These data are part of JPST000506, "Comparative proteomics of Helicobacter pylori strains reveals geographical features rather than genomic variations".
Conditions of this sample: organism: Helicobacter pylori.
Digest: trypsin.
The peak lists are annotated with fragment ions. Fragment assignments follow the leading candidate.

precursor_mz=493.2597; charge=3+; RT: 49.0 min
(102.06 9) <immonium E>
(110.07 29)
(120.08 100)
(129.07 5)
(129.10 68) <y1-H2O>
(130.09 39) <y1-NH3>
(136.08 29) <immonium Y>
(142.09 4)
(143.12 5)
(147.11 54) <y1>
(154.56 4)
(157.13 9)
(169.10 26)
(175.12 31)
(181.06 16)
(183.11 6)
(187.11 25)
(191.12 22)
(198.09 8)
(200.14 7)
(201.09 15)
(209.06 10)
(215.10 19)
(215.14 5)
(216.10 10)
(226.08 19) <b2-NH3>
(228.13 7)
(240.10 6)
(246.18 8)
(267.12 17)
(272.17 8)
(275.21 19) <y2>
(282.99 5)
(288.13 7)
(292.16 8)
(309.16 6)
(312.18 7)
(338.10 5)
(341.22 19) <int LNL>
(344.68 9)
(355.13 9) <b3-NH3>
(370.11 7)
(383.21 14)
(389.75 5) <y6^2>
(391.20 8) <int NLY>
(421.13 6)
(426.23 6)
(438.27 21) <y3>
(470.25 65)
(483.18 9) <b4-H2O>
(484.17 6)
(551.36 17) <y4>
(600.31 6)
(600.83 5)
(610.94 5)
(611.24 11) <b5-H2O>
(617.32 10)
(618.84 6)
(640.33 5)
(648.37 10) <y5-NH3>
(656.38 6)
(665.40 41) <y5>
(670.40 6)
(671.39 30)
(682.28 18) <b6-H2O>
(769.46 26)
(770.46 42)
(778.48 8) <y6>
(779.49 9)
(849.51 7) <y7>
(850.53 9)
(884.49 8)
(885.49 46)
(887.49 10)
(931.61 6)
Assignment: QNEEQALNLYKK (prob. 99%)
Formula: C64H104N18O22; Precursor mass error: +0.0 ppm; Matched intensity: 35%; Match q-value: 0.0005; Source protein: Putative beta-lactamase HcpD (hcpD, Q9ZMS0); Species: Helicobacter pylori; Precursor neutral mass: 1476.757 Da